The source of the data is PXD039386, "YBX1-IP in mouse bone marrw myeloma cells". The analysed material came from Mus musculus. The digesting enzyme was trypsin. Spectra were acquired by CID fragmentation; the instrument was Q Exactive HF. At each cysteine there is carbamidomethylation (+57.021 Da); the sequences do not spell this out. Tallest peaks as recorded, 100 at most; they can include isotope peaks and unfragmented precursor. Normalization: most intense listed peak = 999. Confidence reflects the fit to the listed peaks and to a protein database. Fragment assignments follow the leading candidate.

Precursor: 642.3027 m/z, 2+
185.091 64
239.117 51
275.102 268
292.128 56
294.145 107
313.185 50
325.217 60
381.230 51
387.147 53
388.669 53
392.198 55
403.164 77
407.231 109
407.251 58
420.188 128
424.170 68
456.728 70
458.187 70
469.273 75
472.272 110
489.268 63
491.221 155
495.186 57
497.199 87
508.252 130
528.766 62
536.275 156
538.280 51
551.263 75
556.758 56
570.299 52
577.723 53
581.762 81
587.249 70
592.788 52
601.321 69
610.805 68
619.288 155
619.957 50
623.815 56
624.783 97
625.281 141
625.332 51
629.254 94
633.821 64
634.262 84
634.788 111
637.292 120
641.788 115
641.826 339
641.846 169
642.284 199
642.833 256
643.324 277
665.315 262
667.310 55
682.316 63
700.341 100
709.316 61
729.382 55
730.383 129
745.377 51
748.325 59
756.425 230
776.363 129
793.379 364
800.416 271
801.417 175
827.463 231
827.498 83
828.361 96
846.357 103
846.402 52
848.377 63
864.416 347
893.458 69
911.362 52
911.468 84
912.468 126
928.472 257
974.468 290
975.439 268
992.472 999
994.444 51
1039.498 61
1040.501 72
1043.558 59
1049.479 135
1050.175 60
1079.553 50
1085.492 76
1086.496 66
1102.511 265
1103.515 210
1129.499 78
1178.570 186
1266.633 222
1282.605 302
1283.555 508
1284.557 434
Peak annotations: [(275.102, "b2-NH3"), (292.128, "b2"), (294.145, "y2"), (392.198, "a3"), (403.164, "b3-NH3"), (407.231, "y3"), (420.188, "b3"), (458.187, "int. AQEE"), (491.221, "b4"), (536.275, "y4"), (601.321, "y5-CH4SO"), (619.288, "b5"), (665.315, "y5"), (729.382, "y6-CH4SO"), (748.325, "b6"), (776.363, "y6-NH3"), (793.379, "y6"), (800.416, "y7-CH4SO"), (801.417, "y7-CH4SO isotope"), (846.402, "y7-H2O"), (864.416, "y7"), (928.472, "y8-CH4SO"), (974.468, "y8-H2O"), (975.439, "y8-NH3"), (992.472, "y8"), (1102.511, "y9-H2O"), (1103.515, "y9-H2O isotope")]
Plausible peptides:
  YQQAQEEIM[Oxidation]K: firm, 99%
Formula: C54H86N14O20S
Calculated mass: 1282.5864 Da
Precursor error: +3.5 ppm
Intensity explained: 41%
Backbone bonds with an ion: 7 of 9
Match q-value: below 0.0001
Residues whose order the peaks leave open: Y1-Q2, M9-K10